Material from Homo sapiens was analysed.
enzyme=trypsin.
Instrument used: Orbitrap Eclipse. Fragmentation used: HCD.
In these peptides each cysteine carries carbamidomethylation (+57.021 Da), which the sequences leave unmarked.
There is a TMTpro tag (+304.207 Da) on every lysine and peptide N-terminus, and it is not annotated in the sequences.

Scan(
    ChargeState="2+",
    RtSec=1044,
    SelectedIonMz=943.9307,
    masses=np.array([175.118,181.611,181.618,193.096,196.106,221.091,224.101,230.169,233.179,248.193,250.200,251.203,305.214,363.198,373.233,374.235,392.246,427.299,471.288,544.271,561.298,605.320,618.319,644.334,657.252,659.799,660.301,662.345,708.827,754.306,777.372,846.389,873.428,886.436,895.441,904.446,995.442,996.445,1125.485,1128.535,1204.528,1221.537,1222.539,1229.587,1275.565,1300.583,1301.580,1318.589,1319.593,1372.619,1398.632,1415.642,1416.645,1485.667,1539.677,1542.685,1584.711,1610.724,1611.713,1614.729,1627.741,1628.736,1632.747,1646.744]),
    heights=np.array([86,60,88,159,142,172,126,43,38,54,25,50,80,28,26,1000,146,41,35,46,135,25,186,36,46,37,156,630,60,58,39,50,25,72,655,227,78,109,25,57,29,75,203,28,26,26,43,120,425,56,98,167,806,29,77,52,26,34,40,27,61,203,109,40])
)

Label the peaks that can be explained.
- y1, 175.118
- y3, 363.198
- y5, 561.298
- y6, 662.345
- y7, 777.372
- y9, 995.442
- y11, 1221.537
- y12, 1318.589
- y12^2+, 659.799
- y13, 1415.642
- y5-NH3, 544.271
- y6-H2O, 644.334
- y12-H2O, 1300.583
- b2-H3PO4, 471.288
- int PPESMD, 657.252
- cleaved tag, 305.214

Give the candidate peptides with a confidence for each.
S[Phospho]PPPESMDTPTSTR (confidence 99%)